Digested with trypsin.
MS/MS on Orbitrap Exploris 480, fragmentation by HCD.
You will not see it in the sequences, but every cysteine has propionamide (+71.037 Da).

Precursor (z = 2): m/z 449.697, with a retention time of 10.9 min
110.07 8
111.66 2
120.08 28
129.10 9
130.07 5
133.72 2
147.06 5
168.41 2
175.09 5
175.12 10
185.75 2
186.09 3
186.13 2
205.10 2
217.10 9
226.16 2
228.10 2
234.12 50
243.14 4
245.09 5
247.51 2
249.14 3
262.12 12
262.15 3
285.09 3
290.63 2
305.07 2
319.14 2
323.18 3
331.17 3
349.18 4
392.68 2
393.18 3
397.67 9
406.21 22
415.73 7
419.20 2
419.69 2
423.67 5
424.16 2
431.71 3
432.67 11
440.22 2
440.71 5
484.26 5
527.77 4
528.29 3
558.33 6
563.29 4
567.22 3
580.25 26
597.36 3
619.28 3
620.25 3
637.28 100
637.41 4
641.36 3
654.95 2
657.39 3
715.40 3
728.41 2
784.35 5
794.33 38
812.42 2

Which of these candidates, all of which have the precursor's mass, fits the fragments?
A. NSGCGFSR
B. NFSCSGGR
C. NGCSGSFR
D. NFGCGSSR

Option D: NFGCGSSR. Number of matched b and y ions: 4 for A, 6 for B, 3 for C and 11 for D.

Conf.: very high
Peak labels:
y1+ 175.12
y2+ 262.15
y3+ 349.18
y4+ 406.21
y5+ 580.25
y5++ 290.63
y6+ 637.28
y7+ 784.35
y7++ 392.68
b2+ 262.12
b3+ 319.14
y3-H2O+ 331.17
y6-NH3+ 620.25
b2-NH3+ 245.09
a2+ 234.12
int. FG 205.10
immonium F 120.08